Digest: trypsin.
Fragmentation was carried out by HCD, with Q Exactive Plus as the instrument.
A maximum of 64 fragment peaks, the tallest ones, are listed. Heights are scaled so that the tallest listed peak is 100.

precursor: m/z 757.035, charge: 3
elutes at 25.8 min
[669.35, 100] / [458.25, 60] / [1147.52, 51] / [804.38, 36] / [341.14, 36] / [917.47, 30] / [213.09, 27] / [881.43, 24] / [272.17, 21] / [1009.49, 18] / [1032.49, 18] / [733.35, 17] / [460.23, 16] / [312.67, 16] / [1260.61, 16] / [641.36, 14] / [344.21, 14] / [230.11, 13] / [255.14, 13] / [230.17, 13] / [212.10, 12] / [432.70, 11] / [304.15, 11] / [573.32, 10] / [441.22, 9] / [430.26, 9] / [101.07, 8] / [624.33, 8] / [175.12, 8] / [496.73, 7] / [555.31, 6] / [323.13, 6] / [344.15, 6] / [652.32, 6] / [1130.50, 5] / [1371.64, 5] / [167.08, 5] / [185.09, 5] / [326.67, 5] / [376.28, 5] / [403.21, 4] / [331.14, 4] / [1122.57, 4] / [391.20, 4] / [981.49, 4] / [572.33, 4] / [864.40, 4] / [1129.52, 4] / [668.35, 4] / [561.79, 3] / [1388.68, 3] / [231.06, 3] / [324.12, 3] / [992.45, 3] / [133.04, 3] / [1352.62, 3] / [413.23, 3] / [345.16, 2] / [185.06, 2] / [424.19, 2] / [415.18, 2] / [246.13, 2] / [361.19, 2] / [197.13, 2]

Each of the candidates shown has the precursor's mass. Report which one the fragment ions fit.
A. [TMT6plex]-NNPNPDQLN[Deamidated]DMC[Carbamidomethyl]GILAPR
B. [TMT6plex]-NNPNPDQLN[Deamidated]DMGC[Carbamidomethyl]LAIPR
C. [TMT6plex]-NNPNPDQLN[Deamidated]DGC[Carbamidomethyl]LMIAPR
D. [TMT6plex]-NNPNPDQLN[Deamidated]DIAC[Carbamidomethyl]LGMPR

D fits best. Matched ions (b and y): 15 for A, 15 for B, 15 for C and 19 for D.

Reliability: very high, 99%
Ions assigned: 175.12: y1; 272.17: y2; 403.21: y3; 460.23: y4; 573.32: y5; 733.35: y6; 804.38: y7; 917.47: y8; 1032.49: y9; 1147.52: y10; 1260.61: y11; 344.21: b1; 458.25: b2; 555.31: b3; 669.35: b4; 881.43: b6; 1009.49: b7; 1122.57: b8; 1352.62: b10; 255.14: y2-17; 1129.52: y10-18; 1130.50: y10-17; 1371.64: y12-17; 652.32: b4-17; 864.40: b6-17; 992.45: b7-17; 430.26: a2; 641.36: a4; 981.49: a7; 185.09: int PD-28; 212.10: int NP; 213.09: int PD; 231.06: int N[Deamidated]D; 331.14: int C[Carbamidomethyl]LG; 341.14: int PDQ; 344.15: int LN[Deamidated]D; 345.16: int IAC[Carbamidomethyl]; 415.18: int N[Deamidated]DIA; 101.07: Imm-Q; 133.04: Imm-C(cam); 230.17: tag ion